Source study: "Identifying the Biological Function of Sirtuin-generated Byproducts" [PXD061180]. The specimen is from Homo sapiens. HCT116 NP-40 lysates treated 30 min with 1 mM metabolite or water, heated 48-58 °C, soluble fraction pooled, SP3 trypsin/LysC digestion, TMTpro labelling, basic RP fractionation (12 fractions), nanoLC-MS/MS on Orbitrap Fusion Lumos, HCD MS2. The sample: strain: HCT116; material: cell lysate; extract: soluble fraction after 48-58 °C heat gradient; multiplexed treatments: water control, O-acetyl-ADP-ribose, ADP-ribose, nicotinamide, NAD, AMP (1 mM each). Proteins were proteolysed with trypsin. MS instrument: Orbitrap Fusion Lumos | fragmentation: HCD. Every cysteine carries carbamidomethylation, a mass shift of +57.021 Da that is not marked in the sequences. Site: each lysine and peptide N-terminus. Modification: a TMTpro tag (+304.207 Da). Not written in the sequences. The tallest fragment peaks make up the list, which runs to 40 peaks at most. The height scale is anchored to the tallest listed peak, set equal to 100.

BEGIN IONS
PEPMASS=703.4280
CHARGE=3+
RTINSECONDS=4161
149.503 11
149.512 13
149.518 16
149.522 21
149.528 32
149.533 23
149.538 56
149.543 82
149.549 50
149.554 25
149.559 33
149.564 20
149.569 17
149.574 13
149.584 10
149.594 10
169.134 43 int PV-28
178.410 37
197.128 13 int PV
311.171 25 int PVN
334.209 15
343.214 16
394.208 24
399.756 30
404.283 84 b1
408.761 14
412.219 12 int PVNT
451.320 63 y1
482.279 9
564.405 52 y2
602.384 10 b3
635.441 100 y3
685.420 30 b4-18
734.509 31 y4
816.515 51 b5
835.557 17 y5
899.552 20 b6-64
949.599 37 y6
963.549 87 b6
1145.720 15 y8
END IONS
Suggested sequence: VPTTLM(+15.99)PVNTVALK (confident)
Modified residues: oxidation on M6; Molecular formula: C83[13C]14H168N18[15N]4O26S; Theoretical neutral mass: 2107.2572 Da; Mass error: +2.4 ppm; Cleavages seen: 10 of 13; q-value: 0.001; Source protein: Mitochondrial antiviral-signaling protein (MAVS, Q7Z434); Observed mass: 2107.262 Da; Residues whose order the peaks leave open: P2-T3, T4-L5, P7-V8